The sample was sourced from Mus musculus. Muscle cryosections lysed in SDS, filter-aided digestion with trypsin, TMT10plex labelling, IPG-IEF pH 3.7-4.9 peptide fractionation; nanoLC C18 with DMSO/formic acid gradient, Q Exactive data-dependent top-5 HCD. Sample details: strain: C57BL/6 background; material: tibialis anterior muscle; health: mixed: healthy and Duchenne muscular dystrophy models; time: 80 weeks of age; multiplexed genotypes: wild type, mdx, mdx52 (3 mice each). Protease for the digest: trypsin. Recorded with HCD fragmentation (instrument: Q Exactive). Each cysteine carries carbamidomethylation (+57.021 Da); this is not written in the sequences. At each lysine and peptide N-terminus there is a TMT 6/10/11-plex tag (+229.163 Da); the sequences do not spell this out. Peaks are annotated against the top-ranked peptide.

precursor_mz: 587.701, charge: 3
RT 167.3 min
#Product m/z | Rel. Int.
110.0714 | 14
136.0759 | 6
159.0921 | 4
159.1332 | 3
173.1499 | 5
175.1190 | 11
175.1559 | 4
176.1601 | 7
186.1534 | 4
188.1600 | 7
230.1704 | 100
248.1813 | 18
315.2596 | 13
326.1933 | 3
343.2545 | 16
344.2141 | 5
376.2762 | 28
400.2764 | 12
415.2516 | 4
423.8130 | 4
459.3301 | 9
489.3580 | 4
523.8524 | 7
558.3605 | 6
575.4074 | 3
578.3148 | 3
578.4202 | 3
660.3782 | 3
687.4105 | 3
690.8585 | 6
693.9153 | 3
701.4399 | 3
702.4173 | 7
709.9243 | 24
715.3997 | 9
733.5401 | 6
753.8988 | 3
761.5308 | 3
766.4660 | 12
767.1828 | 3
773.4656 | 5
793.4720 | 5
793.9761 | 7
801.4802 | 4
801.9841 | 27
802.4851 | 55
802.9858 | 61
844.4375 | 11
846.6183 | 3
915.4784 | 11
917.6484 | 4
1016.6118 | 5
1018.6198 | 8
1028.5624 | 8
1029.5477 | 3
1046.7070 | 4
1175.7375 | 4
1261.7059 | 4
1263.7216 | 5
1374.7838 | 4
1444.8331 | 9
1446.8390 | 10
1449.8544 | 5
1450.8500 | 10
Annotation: imm(W) (159.0921), whole tag (230.1704), a1 (315.2596), b1 (343.2545), y1 (376.2762), b2 (400.2764), y3(2+) (423.8130), y4(2+) (459.3301), y5(2+) (523.8524), a3 (558.3605), a4 (687.4105), y8(2+) (709.9243), b4 (715.3997), y2 (733.5401), b5 (844.4375), y3 (846.6183), b6 (915.4784), y4 (917.6484), b7 (1028.5624), y5 (1046.7070), y6 (1175.7375)
What it could be:
#1 LGWEEALKK: high
Modified residues: only the fixed ones; Molecular formula: C74[13C]12H140N15[15N]3O20; Monoisotopic mass: 1760.0805 Da; Intensity explained: 43%; Bonds covered: 8 of 8; Organism: Mus musculus; Order not fixed by the main ion series: none